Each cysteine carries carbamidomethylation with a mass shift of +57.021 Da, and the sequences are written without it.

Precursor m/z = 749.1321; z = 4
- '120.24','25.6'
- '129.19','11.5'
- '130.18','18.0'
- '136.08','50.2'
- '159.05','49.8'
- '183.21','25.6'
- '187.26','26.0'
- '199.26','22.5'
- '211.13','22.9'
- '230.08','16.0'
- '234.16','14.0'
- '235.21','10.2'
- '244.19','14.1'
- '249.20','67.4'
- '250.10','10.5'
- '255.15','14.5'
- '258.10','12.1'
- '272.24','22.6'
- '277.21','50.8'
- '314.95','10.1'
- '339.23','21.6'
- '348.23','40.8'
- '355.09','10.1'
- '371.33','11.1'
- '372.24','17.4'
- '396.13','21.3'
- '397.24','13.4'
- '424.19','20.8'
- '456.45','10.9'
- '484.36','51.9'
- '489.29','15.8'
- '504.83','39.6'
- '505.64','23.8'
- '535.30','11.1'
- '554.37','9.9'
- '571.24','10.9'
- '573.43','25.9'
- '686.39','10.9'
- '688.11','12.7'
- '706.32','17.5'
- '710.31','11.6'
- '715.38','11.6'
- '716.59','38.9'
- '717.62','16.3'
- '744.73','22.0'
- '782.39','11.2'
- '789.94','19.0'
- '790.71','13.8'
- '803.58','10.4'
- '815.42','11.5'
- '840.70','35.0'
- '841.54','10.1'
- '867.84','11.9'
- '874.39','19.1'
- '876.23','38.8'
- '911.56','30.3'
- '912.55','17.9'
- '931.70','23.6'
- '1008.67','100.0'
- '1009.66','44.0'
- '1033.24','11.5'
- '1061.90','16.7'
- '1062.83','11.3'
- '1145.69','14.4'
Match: MKNQANKPPLEVSNPTVISPGKNNDAET
How sure: 0.90
Modifications: none
Calculated mass: 2992.4924 Da
Error: +2.3 ppm
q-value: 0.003
Species: Rattus norvegicus
Neutral mass: 2992.499 Da
What each peak is:
249.20,y2
484.36,b4-H2O
573.43,b5
120.24,y1
874.39,y25+++
1145.69,y11
815.42,b7

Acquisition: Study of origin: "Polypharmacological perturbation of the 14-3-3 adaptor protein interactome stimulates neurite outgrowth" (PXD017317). Taxon: Rattus norvegicus. Sample details: material: cortical neuron lysate; time: 7 days in vitro; extract: GST-14-3-3 epsilon pull-down. Peptides were produced with trypsin as the protease. Measured on Orbitrap Fusion. Low-resolution MS/MS; allow 0.5 m/z on fragment masses.